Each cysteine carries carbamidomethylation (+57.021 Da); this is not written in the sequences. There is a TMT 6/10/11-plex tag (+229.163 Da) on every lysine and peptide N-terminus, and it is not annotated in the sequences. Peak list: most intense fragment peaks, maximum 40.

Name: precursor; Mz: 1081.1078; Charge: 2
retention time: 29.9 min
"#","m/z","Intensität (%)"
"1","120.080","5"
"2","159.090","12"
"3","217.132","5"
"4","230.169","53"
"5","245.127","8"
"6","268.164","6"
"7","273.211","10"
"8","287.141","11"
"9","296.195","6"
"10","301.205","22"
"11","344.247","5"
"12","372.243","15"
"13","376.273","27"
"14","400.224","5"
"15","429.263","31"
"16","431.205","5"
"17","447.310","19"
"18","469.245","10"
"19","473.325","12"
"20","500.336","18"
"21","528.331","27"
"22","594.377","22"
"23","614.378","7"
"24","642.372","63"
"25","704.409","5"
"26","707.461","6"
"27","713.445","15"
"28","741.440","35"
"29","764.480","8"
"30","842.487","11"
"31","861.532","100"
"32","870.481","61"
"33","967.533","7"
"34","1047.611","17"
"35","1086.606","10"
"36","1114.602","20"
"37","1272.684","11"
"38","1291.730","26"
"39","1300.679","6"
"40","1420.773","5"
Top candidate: AAGVNVEPFWPGLFAK
Confidence: high, 99%
Elemental formula: C99[13C]8H159N21[15N]2O24 | Precursor mass error: -5.9 ppm | Backbone bonds with an ion: 15 of 15 | Residues the ladder does not order: none
Peaks accounted for:
  861.532 y6+
  642.372 b5+
  870.481 b7+
  230.169 intact tag
  741.440 b6+
  429.263 b3+
  528.331 b4+
  376.273 y1+
  1291.730 y9+
  301.205 b1+
  594.377 y3+
  1114.602 b9+
  447.310 y2+
  500.336 a4+
  1047.611 y7+
  372.243 b2+
  713.445 a6+
  159.090 imm W
  842.487 a7+
  1272.684 a10+
  273.211 a1+
  1086.606 a9+
  245.127 internal-PF
  764.480 y5+
  967.533 b8+
  614.378 a5+
  268.164 internal-PGL
  707.461 y4+
  1300.679 b10+
  344.247 a2+
  120.080 imm F
  431.205 internal-PFW
  217.132 internal-PF-CO
  1420.773 y10+

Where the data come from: Enzyme: trypsin. The fragments were produced by HCD.